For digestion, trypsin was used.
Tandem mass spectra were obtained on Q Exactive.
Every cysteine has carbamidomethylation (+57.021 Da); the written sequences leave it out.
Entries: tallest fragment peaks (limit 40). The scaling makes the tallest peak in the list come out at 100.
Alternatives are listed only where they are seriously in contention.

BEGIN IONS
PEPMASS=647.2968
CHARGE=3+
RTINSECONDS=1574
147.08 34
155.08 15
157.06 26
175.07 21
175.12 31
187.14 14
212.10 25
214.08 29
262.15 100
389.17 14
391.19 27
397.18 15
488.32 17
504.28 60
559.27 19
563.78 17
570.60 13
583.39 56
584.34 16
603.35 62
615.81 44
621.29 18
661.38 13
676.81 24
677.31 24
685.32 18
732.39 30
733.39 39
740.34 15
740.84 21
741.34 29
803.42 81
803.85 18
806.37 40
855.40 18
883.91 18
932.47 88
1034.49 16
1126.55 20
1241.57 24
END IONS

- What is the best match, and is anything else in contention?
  {"SSGPNQQDGHEAEVIESR": "99%"}

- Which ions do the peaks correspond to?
  175.12  y1
262.15  y2
391.19  y3
504.28  y4
603.35  y5
732.39  y6
803.42  y7
932.47  y8
1126.55  y10
563.78  y10(2+)
1241.57  y11
621.29  y11(2+)
685.32  y12(2+)
806.37  y14(2+)
175.07  b2
676.81  y12-17(2+)
740.34  y13-18(2+)
740.84  y13-17(2+)
157.06  b2-18
214.08  b3-18
147.08  a2
155.08  internal-GP
212.10  internal-PN
397.18  internal-GPNQ
677.31  y12-17(2+)+i
741.34  y13-17(2+)+i

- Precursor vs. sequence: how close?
  The calculated value is m/z 647.2962, and the resulting error is +0.9 ppm.

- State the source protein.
  Perilipin (PLIN2, A0A671YVB0), residues 285 to 302.

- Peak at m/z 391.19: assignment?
  The ion y3 gives the peak at m/z 391.19; it corresponds to the last 3 residues (ESR), charge 1+.